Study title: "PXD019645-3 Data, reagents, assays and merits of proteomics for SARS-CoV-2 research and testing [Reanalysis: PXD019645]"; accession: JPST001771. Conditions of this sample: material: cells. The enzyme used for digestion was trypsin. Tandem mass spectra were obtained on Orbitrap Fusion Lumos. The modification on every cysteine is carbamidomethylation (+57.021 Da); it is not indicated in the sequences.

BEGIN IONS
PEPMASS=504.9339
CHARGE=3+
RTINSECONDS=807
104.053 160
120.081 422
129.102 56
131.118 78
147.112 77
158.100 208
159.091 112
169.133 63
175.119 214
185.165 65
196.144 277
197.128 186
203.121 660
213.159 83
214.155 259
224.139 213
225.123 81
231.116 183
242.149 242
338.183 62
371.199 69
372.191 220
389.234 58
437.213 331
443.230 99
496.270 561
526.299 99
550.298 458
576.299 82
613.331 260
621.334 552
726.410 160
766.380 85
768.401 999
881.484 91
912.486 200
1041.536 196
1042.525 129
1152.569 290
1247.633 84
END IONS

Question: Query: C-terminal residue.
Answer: Lysine, symbol K.

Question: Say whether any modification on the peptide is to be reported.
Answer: Modifications to report: none.

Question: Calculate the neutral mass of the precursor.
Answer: A neutral mass of 1511.780 Da follows from (m/z − 1.00728) × 3.

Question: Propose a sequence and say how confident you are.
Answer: MVLQEWLSHLEK
Reliability: 0.99

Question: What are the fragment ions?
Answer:
147.112 → y1 +K
389.234 → y3 +LE
526.299 → y4 +H
613.331 → y5 +S
726.410 → y6 +L
912.486 → y7 +W
1041.536 → y8 +E
231.116 → b2 +MV
129.102 → y1-18
1152.569 → y9-17
576.299 → y9-18^2
203.121 → a2
338.183 → internal LSH
104.053 → imm M
159.091 → imm W